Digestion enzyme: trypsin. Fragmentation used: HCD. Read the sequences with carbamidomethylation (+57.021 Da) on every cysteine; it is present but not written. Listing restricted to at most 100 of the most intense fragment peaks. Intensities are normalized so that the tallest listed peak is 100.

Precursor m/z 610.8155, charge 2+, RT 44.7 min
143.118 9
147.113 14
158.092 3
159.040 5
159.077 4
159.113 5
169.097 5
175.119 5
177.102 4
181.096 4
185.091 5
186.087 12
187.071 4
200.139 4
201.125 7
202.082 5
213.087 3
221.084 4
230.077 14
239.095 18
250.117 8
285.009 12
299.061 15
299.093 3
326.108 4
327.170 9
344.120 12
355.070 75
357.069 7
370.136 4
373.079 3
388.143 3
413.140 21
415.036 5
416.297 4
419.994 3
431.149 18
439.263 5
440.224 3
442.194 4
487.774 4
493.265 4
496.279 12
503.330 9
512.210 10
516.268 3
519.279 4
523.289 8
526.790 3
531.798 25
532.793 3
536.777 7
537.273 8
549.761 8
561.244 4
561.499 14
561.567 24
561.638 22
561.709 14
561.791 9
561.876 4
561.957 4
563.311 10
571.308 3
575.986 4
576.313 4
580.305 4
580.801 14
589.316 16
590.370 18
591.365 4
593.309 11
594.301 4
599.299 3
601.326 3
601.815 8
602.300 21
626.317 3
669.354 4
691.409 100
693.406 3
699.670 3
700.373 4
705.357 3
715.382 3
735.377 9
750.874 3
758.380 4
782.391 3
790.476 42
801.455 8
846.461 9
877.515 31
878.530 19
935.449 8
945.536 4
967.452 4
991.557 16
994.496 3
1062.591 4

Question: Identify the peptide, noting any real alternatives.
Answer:
- [Carbamyl]-DANSVTSSLRK, probability 0.99

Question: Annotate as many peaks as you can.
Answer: {"y1": 147.113, "int AN-CO": 158.092, "b1": 159.040, "int AN": 186.087, "int VT": 201.125, "a2": 202.082, "b2": 230.077, "b3-H2O": 326.108, "b3": 344.120, "b4-H2O": 413.140, "y3": 416.297, "b4": 431.149, "y8++": 439.263, "y9++": 496.279, "y4": 503.330, "b5-H2O": 512.210, "y10-NH3++": 523.289, "y10++": 531.798, "prec-H2O++": 601.815, "prec-NH3++": 602.300, "y6": 691.409, "y7": 790.476, "y8": 877.515, "y9": 991.557, "y10": 1062.591}

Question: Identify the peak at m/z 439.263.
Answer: m/z 439.263 represents y8++, namely the last 8 residues (SVTSSLRK), charge 2+.

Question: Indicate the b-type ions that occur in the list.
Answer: b1, b2, b3 and b4.

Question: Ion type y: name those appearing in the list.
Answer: y1, y3, y4, y6, y7, y8, y9 and y10.